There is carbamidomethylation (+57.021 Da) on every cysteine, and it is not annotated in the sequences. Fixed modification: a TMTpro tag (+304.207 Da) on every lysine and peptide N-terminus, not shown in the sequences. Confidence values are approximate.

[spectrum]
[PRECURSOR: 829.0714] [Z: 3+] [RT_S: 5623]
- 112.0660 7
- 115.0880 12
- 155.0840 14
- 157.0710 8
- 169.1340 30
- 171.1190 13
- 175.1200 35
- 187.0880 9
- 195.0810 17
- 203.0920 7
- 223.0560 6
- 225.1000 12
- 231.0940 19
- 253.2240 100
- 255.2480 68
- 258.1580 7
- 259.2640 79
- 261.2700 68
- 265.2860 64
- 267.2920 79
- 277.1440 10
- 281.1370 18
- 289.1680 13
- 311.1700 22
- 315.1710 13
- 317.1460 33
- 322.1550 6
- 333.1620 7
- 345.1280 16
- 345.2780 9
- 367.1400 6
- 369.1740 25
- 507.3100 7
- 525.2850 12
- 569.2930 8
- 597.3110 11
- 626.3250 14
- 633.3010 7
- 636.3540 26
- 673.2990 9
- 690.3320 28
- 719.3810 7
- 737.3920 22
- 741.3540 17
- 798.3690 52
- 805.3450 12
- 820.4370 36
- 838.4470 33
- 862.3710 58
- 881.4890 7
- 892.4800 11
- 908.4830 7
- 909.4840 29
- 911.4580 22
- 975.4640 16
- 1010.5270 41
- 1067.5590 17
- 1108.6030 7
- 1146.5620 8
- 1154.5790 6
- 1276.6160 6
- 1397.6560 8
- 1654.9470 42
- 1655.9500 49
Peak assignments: 175.1200: y1 +R, 322.1550: y2 +M[+15.9949], 633.3010: y5 +PVD, 690.3320: y6 +G, 805.3450: y7 +D, 862.3710: y8 +G, 975.4640: y9 +L, 507.3100: b2 +TT, 636.3540: b3 +E, 737.3920: b4 +T, 838.4470: b5 +T, 909.4840: b6 +A, 1010.5270: b7 +T, 1067.5590: b8 +G, 1154.5790: b9 +S, 1397.6560: b12 +GEG, 258.1580: y2-64, 626.3250: y6-64, 673.2990: y6-17, 741.3540: y7-64, 798.3690: y8-64, 911.4580: y9-64, 719.3810: b4-18, 820.4370: b5-18, 881.4890: a6, 317.1460: ATGS internal, 369.1740: DGPV internal
Top candidate: TTETTATGSGEGLLGDGPVDM[+15.9949]R
ID confidence: 99%
Calculated monoisotopic mass: 2484.1975 Da; Matched intensity: 40%; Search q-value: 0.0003; Residues whose order the peaks leave open: T1-T2, G10-G12, P18-D20

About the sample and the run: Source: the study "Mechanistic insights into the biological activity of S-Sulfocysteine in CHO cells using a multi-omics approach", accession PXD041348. The sample was taken from Cricetulus griseus. Experimental condition: run type: fraction series; strain: CHO-K1 GS; material: cells; extract: tryptic peptides, high pH reversed-phase fraction; fraction: fraction 1. Digestion enzyme: trypsin. Spectra were acquired on timsTOF Pro.